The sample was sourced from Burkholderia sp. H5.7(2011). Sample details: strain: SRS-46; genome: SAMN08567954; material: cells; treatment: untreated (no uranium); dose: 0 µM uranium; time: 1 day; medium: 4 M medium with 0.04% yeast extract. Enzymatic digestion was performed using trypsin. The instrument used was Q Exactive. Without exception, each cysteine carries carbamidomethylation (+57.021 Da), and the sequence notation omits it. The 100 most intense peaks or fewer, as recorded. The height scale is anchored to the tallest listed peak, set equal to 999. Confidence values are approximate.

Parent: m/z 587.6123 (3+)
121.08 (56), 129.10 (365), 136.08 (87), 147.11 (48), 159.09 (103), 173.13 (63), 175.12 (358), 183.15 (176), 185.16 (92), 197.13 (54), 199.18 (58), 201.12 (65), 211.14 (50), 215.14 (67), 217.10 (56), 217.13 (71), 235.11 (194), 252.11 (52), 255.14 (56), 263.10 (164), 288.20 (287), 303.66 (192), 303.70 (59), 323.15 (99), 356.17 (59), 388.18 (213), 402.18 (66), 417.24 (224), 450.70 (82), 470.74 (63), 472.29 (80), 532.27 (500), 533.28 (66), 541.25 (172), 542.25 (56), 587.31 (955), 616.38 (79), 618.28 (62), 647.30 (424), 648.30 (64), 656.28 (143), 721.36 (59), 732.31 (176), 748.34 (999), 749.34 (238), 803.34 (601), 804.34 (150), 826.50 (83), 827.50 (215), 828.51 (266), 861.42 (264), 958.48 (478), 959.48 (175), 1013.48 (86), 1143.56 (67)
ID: FDFAHNAPLTDDEIR
Match confidence: confident, 99%
Molecular formula: C78H113N21O26
Monoisotopic mass: 1759.8166 Da
Bonds covered: 11 of 14
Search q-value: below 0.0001
Neutral mass: 1759.815 Da
Residues whose order the peaks leave open: F1-D2, F3-H5
Marked peaks:
y1 175.12
y2 288.20
y3 417.24
y4 532.27
y5 647.30
y6 748.34
y7 861.42
y8 958.48
y10 1143.56
b2 263.10
b6 732.31
b7 803.34
b7++ 402.18
b8++ 450.70
b9 1013.48
y8-H2O++ 470.74
a2 235.11
int. PL-CO 183.15
int. LT-H2O 197.13
int. PL 211.14
int. LT 215.14
int. HN 252.11
int. AHN 323.15
int. FAH 356.17
y4 isotope 533.28
y6 isotope 749.34
b7 isotope 804.34
y8 isotope 959.48